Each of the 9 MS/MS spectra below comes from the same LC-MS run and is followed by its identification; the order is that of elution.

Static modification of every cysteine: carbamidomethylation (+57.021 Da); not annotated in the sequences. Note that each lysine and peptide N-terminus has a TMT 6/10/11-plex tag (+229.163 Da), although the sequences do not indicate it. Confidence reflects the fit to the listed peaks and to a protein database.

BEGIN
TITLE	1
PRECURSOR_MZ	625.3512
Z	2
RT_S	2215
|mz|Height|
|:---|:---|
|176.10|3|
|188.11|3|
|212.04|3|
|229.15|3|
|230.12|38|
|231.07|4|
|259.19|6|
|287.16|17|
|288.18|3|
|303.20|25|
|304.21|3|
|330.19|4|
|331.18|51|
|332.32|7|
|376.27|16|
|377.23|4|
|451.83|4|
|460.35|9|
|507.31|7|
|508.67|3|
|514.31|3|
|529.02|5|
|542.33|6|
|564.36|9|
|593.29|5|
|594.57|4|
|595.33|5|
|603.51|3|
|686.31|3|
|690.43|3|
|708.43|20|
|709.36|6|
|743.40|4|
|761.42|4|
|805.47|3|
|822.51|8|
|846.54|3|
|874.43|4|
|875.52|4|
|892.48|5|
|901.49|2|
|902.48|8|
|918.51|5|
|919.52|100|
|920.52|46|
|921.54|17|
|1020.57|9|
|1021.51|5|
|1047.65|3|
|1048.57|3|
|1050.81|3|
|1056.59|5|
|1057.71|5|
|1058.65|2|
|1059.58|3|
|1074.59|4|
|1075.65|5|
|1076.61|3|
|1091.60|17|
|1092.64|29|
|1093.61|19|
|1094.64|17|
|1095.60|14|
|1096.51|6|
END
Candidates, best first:
1. TPNSGGMK, 0.99
Ion assignments: a1 303.20; b1 331.18; y1 376.27; y1 isotope 377.23; y7²⁺ 460.35; y2 507.31; a3 514.31; b3 542.33; y3 564.36; b5 686.31; y5-H2O 690.43; y5 708.43; y5 isotope 709.36; b6 743.40; y6-NH3 805.47; y6 822.51; b7 874.43; y7-H2O 901.49; y7-NH3 902.48; y7 919.52; y7 isotope 920.52

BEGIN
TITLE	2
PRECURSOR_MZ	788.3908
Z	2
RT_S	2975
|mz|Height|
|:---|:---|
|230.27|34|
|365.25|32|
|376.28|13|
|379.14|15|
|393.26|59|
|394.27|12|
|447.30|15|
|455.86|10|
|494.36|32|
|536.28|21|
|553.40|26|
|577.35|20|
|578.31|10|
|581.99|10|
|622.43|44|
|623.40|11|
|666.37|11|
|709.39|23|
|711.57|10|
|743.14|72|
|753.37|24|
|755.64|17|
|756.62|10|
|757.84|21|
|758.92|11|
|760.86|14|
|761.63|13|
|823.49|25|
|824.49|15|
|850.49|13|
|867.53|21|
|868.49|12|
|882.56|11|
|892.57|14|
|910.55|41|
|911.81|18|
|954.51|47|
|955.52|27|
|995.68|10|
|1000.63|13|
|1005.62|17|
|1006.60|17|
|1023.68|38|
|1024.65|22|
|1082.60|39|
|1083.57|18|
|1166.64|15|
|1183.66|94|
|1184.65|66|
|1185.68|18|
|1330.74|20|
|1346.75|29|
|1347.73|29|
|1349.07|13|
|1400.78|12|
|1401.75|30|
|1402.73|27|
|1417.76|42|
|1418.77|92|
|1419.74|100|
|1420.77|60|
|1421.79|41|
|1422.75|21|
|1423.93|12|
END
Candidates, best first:
1. YTQSNSICFAR, 0.99
Ion assignments: a1 365.25; y3-NH3 376.28; y3 393.26; y3 isotope 394.27; b2 494.36; y4-NH3 536.28; y4 553.40; b3 622.43; b3 isotope 623.40; y5 666.37; b4 709.39; y6 753.37; b5 823.49; b5 isotope 824.49; y7-NH3 850.49; y7 867.53; y7 isotope 868.49; a6 882.56; b6-H2O 892.57; b6 910.55; y8 954.51; y8 isotope 955.52; b7-H2O 1005.62; b7 1023.68; b7 isotope 1024.65; y9 1082.60; y9 isotope 1083.57; b8-NH3 or y10-NH3 1166.64; y10 1183.66; y10 isotope 1184.65; b9 1330.74; b10 1401.75; b10 isotope 1402.73

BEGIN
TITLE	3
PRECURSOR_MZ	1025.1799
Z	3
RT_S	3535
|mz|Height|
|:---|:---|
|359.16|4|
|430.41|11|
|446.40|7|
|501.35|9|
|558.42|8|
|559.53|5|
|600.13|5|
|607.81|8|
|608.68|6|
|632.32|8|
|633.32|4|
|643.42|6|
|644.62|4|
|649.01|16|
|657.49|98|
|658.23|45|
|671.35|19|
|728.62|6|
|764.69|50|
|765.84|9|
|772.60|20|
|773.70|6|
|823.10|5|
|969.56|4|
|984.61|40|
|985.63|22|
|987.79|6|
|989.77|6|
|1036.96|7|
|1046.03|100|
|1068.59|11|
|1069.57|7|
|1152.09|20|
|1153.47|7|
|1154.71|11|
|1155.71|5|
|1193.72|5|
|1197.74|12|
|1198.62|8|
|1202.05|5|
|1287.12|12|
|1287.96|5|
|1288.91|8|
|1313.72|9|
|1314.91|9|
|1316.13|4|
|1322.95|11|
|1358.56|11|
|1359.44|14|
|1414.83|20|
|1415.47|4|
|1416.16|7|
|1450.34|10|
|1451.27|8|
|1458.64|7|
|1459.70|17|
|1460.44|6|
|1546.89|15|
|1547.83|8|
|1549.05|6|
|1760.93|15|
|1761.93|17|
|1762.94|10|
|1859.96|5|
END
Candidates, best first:
1. EAAGLTPDGLYGGDVDVPLSERGEAEAR, 0.99
Ion assignments: b1 359.16; b2 430.41; y4 446.40; b3 501.35; b4 558.42; y11²⁺ 607.81; y6 632.32; y6 isotope 633.32; y12²⁺ 657.49; b5 671.35; y14²⁺ 764.69; b6 772.60; b6 isotope 773.70; b8 984.61; b8 isotope 985.63; b10 1154.71; b10 isotope 1155.71; y11-NH3 1197.74; y11-NH3 isotope 1198.62; y23²⁺ 1202.05; y25²⁺ 1287.12; y12 1313.72; b24²⁺ 1314.91; y26²⁺ 1322.95; y27²⁺ 1358.56; b26²⁺ 1414.83; b27²⁺ 1450.34; b14 1546.89; b14 isotope 1547.83; b16 1760.93; b16 isotope 1761.93; b17 1859.96

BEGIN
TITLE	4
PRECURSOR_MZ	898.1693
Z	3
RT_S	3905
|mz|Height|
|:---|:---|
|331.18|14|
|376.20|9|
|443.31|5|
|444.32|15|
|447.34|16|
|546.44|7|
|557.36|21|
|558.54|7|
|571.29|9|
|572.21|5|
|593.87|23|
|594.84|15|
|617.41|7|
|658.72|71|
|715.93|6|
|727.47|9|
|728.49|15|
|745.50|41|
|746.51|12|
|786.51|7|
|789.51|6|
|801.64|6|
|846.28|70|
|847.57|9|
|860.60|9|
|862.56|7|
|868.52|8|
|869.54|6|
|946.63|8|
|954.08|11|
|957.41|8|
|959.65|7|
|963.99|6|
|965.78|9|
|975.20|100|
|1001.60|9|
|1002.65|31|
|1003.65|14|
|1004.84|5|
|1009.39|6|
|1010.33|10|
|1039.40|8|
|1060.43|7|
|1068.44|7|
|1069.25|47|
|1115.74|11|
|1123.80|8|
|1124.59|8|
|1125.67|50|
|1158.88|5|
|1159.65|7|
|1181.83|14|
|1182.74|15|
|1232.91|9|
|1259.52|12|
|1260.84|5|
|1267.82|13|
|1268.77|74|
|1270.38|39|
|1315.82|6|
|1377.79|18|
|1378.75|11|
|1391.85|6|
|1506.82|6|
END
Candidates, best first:
1. TILTQTDIFDEARVDQAVAK, 0.99
Ion assignments: b1 331.18; y1 376.20; b2 444.32; y2 447.34; y3 546.44; b3 557.36; b3 isotope 558.54; y9²⁺ 593.87; y4 617.41; y10²⁺ 658.72; y11²⁺ 715.93; y5-H2O 727.47; y5-NH3 728.49; y5 745.50; y5 isotope 746.51; b5 786.51; y13²⁺ 846.28; y6 860.60; y15²⁺ 954.08; y7 959.65; b15-H2O²⁺ 965.78; b7 1002.65; b7 isotope 1003.65; y8 1115.74; b18²⁺ 1123.80; y19²⁺ 1181.83; y10 1315.82; b10 1377.79; b10 isotope 1378.75; b11 1506.82

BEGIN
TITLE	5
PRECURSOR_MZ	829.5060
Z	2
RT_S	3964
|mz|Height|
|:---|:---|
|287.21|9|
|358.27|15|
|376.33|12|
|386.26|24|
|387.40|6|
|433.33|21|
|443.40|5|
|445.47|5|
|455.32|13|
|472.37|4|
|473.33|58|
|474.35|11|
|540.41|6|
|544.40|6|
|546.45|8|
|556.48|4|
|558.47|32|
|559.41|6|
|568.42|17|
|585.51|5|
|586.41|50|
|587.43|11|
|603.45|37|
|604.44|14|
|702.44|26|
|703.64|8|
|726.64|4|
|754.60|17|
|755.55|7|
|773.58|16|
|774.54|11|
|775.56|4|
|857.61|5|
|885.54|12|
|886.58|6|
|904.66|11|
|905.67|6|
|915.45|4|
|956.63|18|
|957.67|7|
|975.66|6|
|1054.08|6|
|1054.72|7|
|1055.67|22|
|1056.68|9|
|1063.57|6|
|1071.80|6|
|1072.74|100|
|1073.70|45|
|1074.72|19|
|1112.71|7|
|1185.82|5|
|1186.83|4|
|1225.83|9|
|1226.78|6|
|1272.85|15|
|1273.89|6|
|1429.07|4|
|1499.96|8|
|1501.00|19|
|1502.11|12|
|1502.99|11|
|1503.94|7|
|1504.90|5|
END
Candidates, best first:
1. GVSLPAMAVGLGK, 0.99
Ion assignments: b1 287.21; a2 or y1-H2O 358.27; y1 376.33; b2 386.26; y2 433.33; a3 445.47; b3-H2O 455.32; b3 473.33; b3 isotope 474.35; y3 546.45; a4 558.47; b4-H2O 568.42; y4-H2O 585.51; b4 586.41; b4 isotope 587.43; y4 603.45; y4 isotope 604.44; y5 702.44; b6 754.60; y6 773.58; a7 857.61; b7 885.54; y7 904.66; y7 isotope 905.67; b8 956.63; y8 975.66; y9-H2O 1054.72; b9 1055.67; b9 isotope 1056.68; y9 1072.74; y9 isotope 1073.70; b10 1112.71; y10 1185.82; y10 isotope 1186.83; b11 1225.83; b11 isotope 1226.78; y11 1272.85; y11 isotope 1273.89

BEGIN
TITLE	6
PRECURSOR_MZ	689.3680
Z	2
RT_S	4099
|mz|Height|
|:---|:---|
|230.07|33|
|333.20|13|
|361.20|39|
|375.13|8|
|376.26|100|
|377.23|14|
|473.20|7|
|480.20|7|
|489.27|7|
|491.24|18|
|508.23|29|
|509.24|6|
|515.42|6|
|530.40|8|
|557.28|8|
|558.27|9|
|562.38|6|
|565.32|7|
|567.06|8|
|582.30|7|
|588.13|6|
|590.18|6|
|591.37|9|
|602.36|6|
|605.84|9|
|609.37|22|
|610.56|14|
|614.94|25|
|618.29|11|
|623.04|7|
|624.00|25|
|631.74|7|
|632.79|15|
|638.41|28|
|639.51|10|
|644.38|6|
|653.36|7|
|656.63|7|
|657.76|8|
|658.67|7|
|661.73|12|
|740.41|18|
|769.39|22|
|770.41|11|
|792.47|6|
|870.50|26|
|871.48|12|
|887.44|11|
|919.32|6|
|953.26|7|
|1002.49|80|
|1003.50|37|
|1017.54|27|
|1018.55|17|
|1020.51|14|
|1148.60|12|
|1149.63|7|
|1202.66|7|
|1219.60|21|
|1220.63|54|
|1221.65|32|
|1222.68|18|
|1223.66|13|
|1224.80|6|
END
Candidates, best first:
1. MFTMFDK, 0.99
Ion assignments: a1 333.20; b1 361.20; y1 376.26; y1 isotope 377.23; a2 480.20; y2 491.24; b2 508.23; b3-H2O 591.37; b3 609.37; y3 638.41; y3 isotope 639.51; b4 740.41; y4 769.39; y4 isotope 770.41; y5 870.50; y5 isotope 871.48; b5 887.44; b6 1002.49; b6 isotope 1003.50; y6 1017.54; y6 isotope 1018.55

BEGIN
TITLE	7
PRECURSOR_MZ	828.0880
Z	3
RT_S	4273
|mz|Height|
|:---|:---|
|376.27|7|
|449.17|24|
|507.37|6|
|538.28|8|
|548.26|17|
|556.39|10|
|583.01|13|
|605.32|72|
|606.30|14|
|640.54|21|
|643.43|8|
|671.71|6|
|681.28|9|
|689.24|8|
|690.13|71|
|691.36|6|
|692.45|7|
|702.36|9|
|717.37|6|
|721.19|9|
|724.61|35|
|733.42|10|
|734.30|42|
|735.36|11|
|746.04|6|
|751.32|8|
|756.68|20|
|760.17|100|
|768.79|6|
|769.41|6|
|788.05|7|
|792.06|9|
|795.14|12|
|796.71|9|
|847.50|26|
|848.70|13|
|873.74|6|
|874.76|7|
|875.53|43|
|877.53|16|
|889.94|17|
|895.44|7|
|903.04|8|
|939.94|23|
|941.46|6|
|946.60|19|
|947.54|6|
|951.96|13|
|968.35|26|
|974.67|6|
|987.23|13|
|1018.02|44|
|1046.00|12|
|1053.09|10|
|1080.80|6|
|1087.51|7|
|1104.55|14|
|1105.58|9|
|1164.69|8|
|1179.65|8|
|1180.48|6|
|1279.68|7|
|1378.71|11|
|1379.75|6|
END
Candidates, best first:
1. VQVSSFSEADVSAVLEGVCNR, 0.99
Ion assignments: y3 449.17; b3-H2O 538.28; y4 548.26; b3 556.39; b9²⁺ 583.01; y5 605.32; y5 isotope 606.30; b10²⁺ 640.54; b4 643.43; b11²⁺ 690.13; y6-NH3 717.37; b12-H2O²⁺ 724.61; b12²⁺ 733.42; y6 734.30; y6 isotope 735.36; y14²⁺ 760.17; y7 847.50; b6 877.53; b16²⁺ 939.94; y8 or b7-H2O 946.60; b17²⁺ 968.35; b18²⁺ 1018.02; y10-NH3 1087.51; y10 1104.55; y10 isotope 1105.58; b9 1164.69; b10 1279.68; b11 1378.71; b11 isotope 1379.75

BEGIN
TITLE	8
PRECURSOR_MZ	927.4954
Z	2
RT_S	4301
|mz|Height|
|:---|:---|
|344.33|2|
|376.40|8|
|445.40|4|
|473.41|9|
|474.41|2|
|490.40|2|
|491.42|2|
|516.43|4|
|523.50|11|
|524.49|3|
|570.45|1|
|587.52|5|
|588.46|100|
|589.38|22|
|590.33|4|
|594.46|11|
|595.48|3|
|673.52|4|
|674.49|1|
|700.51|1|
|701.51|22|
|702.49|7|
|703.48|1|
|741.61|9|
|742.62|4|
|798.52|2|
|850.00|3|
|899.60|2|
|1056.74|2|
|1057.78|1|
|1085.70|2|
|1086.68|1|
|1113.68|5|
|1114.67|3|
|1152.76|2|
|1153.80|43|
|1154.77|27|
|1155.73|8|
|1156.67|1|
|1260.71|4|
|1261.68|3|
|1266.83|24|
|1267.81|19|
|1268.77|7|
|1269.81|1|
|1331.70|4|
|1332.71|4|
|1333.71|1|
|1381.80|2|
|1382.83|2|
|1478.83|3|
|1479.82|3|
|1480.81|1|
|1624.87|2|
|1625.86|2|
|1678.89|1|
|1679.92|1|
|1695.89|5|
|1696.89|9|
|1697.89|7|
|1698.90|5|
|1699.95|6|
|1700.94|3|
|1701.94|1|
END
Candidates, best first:
1. GGEDIPEWFAFK, 0.99
Ion assignments: b2 344.33; y1 376.40; a3 445.40; b3 473.41; b3 isotope 474.41; y2 523.50; y2 isotope 524.49; b4-H2O 570.45; b4 588.46; b4 isotope 589.38; y3 594.46; y3 isotope 595.48; a5 673.52; b5 701.51; b5 isotope 702.49; y4 741.61; y4 isotope 742.62; b6 798.52; y6 1056.74; y6 isotope 1057.78; b8 1113.68; b8 isotope 1114.67; y7 1153.80; y7 isotope 1154.77; b9 1260.71; b9 isotope 1261.68; y8 1266.83; y8 isotope 1267.81; b10 1331.70; b10 isotope 1332.71; y9 1381.80; y9 isotope 1382.83; b11 1478.83; b11 isotope 1479.82

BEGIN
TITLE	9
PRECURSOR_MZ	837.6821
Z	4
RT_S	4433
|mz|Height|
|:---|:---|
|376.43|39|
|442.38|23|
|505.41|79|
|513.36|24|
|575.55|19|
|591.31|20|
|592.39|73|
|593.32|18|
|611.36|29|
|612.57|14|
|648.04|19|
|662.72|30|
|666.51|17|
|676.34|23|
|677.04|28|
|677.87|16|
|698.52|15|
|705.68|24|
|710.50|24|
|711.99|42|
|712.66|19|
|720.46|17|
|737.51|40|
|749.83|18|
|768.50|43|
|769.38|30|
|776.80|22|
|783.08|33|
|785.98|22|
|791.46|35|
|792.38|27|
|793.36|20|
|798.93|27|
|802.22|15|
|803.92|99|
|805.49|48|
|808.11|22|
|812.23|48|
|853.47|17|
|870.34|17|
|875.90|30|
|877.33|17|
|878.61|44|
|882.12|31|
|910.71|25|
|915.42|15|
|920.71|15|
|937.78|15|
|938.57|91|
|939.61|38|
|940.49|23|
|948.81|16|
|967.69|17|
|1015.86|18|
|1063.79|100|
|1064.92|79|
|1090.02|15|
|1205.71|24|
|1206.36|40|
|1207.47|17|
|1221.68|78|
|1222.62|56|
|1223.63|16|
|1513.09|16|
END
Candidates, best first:
1. CAGMAAFPDAPPIGSVEPDFAALGALSEK, 0.90
Ion assignments: y1 376.43; y2 505.41; y3 592.39; y3 isotope 593.32; b5 720.46; b6 791.46; y15²⁺ 882.12; y16²⁺ 910.71; b7 938.57; b7 isotope 939.61; y18²⁺ 1015.86; y22²⁺ 1205.71; b10 1221.68; b10 isotope 1222.62

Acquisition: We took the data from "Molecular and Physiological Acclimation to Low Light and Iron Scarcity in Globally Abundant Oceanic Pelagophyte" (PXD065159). The origin of the sample is Pelagomonas calceolata. Cell pellets lysed, proteins reduced, alkylated, trypsin digested, C18 desalted, TMT10plex labelled with pooled reference channels, five sets fractionated by high-pH C18 and analysed on an LTQ Orbitrap Velos. Conditions of this sample: strain: CCMP1756; material: cells; medium: Aquil synthetic seawater; mixed conditions: iron replete, deplete and resupply at high and low light, day and night, plus pooled reference; fraction: 10. The protease used was trypsin. Instrument: LTQ Orbitrap Velos, CID. Fragment m/z values are accurate only to about 0.5.